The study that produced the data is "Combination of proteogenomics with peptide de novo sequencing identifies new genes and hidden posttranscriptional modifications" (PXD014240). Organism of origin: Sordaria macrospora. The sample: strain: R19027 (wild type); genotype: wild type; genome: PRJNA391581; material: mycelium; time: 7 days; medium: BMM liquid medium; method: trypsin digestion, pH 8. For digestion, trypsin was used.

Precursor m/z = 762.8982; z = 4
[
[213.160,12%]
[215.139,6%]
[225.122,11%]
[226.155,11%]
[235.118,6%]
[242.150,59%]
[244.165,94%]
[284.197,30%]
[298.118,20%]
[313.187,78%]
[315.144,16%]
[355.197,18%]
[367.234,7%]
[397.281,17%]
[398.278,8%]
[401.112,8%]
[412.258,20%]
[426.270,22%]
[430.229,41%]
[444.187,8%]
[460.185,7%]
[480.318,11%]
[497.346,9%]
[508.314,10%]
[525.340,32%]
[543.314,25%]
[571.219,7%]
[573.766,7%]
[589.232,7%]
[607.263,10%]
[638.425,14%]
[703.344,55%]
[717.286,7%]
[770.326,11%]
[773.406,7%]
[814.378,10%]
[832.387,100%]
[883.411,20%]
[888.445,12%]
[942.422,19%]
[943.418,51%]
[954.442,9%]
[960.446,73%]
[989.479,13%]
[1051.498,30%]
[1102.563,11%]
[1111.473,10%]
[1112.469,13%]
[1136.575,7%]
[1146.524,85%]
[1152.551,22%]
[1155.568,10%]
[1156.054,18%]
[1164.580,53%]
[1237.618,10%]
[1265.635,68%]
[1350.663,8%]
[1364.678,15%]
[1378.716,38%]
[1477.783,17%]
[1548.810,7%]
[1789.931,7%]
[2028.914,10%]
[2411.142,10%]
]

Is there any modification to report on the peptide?
Yes, it has carbamidomethylation on C21.

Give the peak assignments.
y2+ = 244.165, y4+ = 430.229, y5+ = 543.314, y6+ = 703.344, y7+ = 832.387, y8+ = 960.446, y9+ = 1146.524, y9++ = 573.766, y16+ = 2028.914, y20+ = 2411.142, b2+ = 242.150, b3+ = 313.187, b4+ = 426.270, b5+ = 525.340, b6+ = 638.425, y2-H2O+ = 226.155, y3-H2O+ = 355.197, y7-H2O+ = 814.378, y8-NH3+ = 943.418, b2-NH3+ = 225.122, b5-NH3+ = 508.314, a4+ = 398.278, a5+ = 497.346, int LV = 213.160, int IT = 215.139, int PH = 235.118, int ALV = 284.197, int WQ = 315.144, int ALVI = 397.281, int QALV = 412.258, int WQE = 444.187, int EC(+57.02)LG = 460.185, int PHWAD = 607.263, int PHWADY = 770.326

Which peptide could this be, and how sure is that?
{"LQALVITPIAPHWADYIWQEC(+57.02)LGEPK": "99%"}

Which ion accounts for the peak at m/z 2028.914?
The peak at m/z 2028.914 comes from y16+, that is, the last 16 residues (PHWADYIWQECLGEPK), charge 1+.